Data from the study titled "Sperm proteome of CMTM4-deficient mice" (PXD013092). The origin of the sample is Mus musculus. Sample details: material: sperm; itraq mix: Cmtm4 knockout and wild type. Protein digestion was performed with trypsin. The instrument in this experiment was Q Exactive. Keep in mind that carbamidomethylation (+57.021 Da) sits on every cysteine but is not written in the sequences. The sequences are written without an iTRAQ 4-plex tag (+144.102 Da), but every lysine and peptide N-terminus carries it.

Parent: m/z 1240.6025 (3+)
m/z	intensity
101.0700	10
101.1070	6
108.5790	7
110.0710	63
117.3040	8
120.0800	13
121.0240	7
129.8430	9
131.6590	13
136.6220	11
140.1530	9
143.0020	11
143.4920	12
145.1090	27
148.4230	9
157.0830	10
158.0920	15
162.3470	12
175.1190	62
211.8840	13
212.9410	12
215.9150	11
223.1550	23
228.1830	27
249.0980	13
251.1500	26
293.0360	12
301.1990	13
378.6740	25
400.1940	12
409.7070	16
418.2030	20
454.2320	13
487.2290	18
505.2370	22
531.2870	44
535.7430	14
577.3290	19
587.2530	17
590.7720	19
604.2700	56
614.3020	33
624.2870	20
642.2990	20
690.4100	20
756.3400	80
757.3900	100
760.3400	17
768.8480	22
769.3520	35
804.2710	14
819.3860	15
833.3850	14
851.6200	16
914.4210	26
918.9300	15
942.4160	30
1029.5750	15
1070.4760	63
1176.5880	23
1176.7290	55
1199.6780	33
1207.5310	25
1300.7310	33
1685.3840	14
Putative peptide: EGSSHNWQHITDQIGMFCFTGLKPEQVER
P(correct): 99%
Modifications: only the fixed ones; Error: -0.2 ppm; Bond coverage: 14 of 28; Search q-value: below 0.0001; From protein: Aspartate aminotransferase, mitochondrial (Got2, P05202); Protein positions: 365-393; Neutral mass: 3718.786 Da
Fragment annotation: y6 757.3900 | b6 756.3400 | immonium H 110.0710 | b8 1070.4760 | y1 175.1190 | b9^2 604.2700 | y4 531.2870 | b12^2 M+1 769.3520 | y10 1300.7310 | y9 1199.6780 | a5 614.3020 | b7 942.4160 | cleaved tag 145.1090 | internal-HI 251.1500 | a7 914.4210 | b9 1207.5310 | b6^2 378.6740 | internal-HI-28 223.1550 | b4 505.2370 | b12^2 768.8480 | b3 418.2030 | b5 642.2990 | b5-18 624.2870 | b4-18 487.2290 | b12-17^2 760.3400 | y7 1029.5750 | y1-17 158.0920 | b8^2 535.7430 | immonium F 120.0800 | internal-PEQV 454.2320 | b3-18 400.1940 | immonium Q 101.0700